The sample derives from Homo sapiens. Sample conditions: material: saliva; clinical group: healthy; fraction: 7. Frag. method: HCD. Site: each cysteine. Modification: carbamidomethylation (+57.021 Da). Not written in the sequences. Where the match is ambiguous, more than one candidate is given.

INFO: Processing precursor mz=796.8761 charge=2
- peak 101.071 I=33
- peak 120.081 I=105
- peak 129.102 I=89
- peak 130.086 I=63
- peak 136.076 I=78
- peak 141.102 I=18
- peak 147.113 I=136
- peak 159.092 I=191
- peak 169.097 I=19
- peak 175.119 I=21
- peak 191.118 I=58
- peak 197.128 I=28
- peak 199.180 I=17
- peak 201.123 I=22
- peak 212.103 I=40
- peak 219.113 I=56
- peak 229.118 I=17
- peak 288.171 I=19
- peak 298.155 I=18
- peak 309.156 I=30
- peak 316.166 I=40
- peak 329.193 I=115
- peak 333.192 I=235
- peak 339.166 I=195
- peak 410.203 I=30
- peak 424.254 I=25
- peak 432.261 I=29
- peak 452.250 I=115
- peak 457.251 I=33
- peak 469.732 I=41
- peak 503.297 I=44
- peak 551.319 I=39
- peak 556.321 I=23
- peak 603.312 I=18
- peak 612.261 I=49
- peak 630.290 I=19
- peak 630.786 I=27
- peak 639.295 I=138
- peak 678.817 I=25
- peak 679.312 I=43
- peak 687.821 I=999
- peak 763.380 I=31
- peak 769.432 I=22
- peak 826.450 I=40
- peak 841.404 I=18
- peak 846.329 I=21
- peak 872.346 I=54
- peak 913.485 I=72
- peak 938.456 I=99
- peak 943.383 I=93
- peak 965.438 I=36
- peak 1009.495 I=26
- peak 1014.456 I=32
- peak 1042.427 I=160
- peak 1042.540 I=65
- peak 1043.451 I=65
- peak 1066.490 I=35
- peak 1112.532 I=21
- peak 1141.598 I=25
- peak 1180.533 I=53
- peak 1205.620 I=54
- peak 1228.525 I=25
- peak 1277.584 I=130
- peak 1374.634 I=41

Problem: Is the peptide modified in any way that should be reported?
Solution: No, none.

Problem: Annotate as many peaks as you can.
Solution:
120.081  imm(F)
129.102  y1-H2O
130.086  y1-NH3
141.102  internal-AP-CO
147.113  y1
159.092  imm(W)
169.097  internal-AP
191.118  a2
212.103  internal-PN
219.113  b2
288.171  a3
298.155  b3-H2O
309.156  internal-PPN
316.166  b3
333.192  y2
410.203  internal-PPNT
432.261  y3
503.297  y4
612.261  internal-PPNTSD
630.290  y11-H2O++
630.786  y11-NH3++
639.295  y11++
678.817  y12-H2O++
679.312  y12-NH3++
687.821  y12++
763.380  y6
965.438  y8
1066.490  y9
1180.533  y10
1277.584  y11
1374.634  y12

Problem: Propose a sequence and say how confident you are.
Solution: FAPPNTSDMEAVWK
Confidence: 99%

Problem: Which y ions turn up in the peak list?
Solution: y1, y2, y3, y4, y6, y8, y9, y10, y11 and y12.